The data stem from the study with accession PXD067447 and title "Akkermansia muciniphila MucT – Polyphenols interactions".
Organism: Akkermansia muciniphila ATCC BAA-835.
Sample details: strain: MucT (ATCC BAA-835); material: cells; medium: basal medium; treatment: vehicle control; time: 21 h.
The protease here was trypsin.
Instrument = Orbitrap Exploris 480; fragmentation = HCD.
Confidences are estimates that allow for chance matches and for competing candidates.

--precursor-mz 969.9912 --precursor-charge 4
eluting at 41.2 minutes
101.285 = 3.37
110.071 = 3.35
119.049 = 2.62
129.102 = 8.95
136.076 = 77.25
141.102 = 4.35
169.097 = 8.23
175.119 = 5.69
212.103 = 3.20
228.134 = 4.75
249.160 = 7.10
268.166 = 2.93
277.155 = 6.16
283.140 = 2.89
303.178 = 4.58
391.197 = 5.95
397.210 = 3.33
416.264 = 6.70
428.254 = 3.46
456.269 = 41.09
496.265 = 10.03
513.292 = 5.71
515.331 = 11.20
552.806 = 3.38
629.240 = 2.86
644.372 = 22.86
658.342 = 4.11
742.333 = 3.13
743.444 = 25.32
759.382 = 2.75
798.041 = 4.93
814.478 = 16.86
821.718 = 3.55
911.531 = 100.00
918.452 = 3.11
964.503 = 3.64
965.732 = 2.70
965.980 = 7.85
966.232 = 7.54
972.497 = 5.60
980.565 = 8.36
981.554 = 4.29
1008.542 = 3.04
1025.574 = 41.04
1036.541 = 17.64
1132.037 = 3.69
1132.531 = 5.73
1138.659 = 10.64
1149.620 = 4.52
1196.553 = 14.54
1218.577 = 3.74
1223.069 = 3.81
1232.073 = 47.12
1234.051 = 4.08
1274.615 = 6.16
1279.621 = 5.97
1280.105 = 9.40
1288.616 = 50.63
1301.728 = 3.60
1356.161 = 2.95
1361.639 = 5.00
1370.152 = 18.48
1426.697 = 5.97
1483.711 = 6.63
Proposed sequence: LGKETETNVSNYFTLHPDSEEALYLNPAVEVLQR
Assignment confidence: 0.99
Precursor error: +3.6 ppm
Explained intensity: 88%
Species: Akkermansia muciniphila
Residues the ladder does not order: L1-E4, T5-E6, N8-V9, S10-F13, T14-E20
Fragment matches: 110.071 Imm-H, 136.076 Imm-Y, 141.102 b3-H2O++, 169.097 internal PA, 175.119 y1, 212.103 internal NP, 228.134 internal LN, 249.160 internal LY-CO, 268.166 internal PAV, 277.155 internal LY, 283.140 internal NPA, 303.178 y2, 391.197 internal YLN, 397.210 internal PAVE, 416.264 y3, 428.254 b4, 456.269 y8++, 513.292 y9++, 515.331 y4, 629.240 internal PDSEEA, 644.372 y5, 658.342 b6, 743.444 y6, 759.382 b7, 798.041 b21+++, 814.478 y7, 821.718 b22+++, 911.531 y8, 964.503 y17-H2O++, 965.732 precursor-NH3++++, 965.980 precursor-NH3++++ M+1, 966.232 precursor-NH3++++ M+2, 972.497 b9, 1008.542 y9-NH3, 1025.574 y9, 1132.037 b20++, 1132.531 b20++ M+1, 1138.659 y10, 1196.553 b21++, 1223.069 b22-H2O++, 1232.073 b22++, 1279.621 b23-H2O++, 1280.105 b23-NH3++, 1288.616 b23++, 1301.728 y11, 1361.639 b24-NH3++, 1370.152 b24++, 1426.697 b25++, 1483.711 b13